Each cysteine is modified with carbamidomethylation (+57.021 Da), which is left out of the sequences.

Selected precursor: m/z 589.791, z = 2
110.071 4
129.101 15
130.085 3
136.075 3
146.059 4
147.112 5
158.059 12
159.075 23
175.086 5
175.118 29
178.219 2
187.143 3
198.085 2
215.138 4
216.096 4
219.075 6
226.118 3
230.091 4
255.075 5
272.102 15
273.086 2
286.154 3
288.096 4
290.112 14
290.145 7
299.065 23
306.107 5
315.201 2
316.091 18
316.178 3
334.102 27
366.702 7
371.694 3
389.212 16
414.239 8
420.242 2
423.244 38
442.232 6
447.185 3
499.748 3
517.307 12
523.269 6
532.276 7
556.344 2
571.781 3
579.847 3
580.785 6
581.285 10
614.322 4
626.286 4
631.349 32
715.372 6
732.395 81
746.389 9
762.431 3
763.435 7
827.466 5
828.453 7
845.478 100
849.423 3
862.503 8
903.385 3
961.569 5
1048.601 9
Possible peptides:
1. DW(diox)LTNKVDR, probability 90%
PTMs: dioxidation on W2 | Molecular formula: C50H79N15O18 | Monoisotopic mass: 1177.5728 Da | Explained intensity: 65% | Cleavages seen: 8 of 8 | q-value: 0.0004 | Protein match: Phosphoribosylformylglycinamidine synthase (purL, A5FAQ1) | Organism: Flavobacterium johnsoniae | Measured neutral mass: 1177.567 Da | Residues the ladder does not order: none
What each peak is: y1 = 175.12; int. LT-28 = 187.14; int. TN-18 = 198.09; int. LT = 215.14; int. TN = 216.10; y2 = 290.15; a2 = 306.11; b2-18 = 316.09; y5^2 = 316.18; b2 = 334.10; y6^2 = 366.70; y3 = 389.21; y7-18^2 = 414.24; y7^2 = 423.24; b3 = 447.19; y4 = 517.31; y8-18^2 = 523.27; y8^2 = 532.28; prec-18^2 = 580.79; y5-17 = 614.32; y5 = 631.35; y6-17 = 715.37; y6 = 732.40; y7-18 = 827.47; y7-17 = 828.45; y7 = 845.48

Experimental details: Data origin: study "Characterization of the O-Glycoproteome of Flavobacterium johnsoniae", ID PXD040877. Species of origin: Flavobacterium johnsoniae UW101. Experimental condition: strain: UW101; material: soluble fraction; extract: SDS-PAGE gel bands, trypsin digest. Proteolysis was carried out with trypsin. Recorded on Orbitrap Fusion Lumos.